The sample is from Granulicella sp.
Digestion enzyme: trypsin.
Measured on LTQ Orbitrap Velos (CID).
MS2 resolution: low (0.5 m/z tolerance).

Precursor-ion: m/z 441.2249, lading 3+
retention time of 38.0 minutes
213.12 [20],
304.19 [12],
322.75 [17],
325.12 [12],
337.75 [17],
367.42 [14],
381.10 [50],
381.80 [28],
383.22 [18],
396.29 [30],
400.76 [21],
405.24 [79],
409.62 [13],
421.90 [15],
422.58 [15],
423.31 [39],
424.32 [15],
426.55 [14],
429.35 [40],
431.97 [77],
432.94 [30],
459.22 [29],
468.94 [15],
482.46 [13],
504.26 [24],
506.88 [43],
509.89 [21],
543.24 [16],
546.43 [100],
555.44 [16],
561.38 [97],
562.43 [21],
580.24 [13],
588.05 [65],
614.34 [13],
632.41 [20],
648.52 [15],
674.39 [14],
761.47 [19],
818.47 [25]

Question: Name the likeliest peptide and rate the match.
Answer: VIQM(ox)WSGVTER (secure)

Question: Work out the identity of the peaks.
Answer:
mz,ion
213.12,b2
304.19,y2
337.75,b5++
381.10,b6++
400.76,b7-H2O++
405.24,y3
459.22,b8++
504.26,y4
509.89,b9++
546.43,y9-H2O++
555.44,y9++
561.38,y5
562.43,y5 isotope
648.52,y6
674.39,b5
761.47,b6
818.47,b7

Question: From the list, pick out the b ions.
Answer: b2, b5, b6, b7, b8 and b9.

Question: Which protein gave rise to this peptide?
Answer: DNA-directed RNA polymerase subunit beta' (rpoC, A0A7W8E2M8, Granulicella aggregans), residues 692 to 702.

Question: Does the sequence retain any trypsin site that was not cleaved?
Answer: Missed sites: 0.